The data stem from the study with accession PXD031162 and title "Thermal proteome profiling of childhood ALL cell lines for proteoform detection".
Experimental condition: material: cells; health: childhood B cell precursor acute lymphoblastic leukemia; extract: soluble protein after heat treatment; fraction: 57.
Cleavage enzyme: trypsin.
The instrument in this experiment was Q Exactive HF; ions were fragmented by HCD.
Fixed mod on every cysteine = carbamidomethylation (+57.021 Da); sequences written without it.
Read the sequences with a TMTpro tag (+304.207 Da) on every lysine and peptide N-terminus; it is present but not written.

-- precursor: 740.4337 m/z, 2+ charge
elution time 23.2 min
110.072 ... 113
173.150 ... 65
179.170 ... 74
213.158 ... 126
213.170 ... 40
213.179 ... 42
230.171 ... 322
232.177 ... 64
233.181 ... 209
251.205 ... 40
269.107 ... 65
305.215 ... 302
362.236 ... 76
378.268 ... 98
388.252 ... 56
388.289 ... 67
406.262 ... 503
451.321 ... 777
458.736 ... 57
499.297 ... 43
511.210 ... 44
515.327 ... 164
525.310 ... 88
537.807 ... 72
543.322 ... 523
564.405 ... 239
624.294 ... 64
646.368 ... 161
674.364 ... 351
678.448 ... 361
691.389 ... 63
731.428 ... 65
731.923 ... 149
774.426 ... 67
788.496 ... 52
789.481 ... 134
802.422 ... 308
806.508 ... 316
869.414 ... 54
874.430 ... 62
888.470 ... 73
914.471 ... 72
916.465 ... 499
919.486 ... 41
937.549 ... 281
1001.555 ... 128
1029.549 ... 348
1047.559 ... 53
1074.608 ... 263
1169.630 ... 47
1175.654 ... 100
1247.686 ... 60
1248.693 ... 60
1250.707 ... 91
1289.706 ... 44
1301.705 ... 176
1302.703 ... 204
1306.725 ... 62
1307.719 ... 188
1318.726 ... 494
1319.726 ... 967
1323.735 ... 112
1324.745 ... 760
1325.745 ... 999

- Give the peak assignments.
  451.321	y1
564.405	y2
678.448	y3
806.508	y4
937.549	y5
1074.608	y6
537.807	y6++
406.262	b1
543.322	b2
674.364	b3
802.422	b4
916.465	b5
458.736	b5++
1029.549	b6
788.496	y4-H2O
789.481	y4-NH3
525.310	b2-H2O
378.268	a1
515.327	a2
646.368	a3
774.426	a4
888.470	a5
1001.555	a6
731.428	prec-H2O++
731.923	prec-NH3++
269.107	internal HM
511.210	internal HMQN
110.072	immonium H
305.215	cleaved tag

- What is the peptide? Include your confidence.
  THMQNIK [almost certain]

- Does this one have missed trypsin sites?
  No, none.